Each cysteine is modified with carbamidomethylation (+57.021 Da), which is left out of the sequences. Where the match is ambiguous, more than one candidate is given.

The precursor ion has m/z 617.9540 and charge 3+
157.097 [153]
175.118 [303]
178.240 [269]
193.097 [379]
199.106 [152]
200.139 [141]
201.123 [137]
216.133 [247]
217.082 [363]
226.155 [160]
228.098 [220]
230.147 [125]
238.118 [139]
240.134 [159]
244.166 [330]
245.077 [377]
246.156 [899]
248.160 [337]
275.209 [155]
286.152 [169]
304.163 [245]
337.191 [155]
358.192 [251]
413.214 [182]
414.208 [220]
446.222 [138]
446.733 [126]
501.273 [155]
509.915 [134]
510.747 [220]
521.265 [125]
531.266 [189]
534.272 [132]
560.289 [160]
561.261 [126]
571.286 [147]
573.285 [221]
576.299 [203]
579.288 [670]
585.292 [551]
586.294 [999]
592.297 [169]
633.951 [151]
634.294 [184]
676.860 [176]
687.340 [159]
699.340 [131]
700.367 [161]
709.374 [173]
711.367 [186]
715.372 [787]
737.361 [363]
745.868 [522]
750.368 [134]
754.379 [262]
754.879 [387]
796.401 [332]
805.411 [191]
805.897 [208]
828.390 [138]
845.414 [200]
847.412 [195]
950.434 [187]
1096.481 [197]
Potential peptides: not identified

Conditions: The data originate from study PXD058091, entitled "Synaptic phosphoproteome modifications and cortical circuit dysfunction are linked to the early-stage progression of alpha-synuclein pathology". Taxonomy: Mus musculus. The sample: strain: C57; material: sensorimotor cortex homogenate; treatment: alpha-synuclein preformed fibrils; time: 3 months post-injection; extract: phosphopeptide enrichment (PolyMAC). Enzyme used for proteolysis: trypsin. Which instrument and fragmentation? Orbitrap Fusion Lumos and HCD.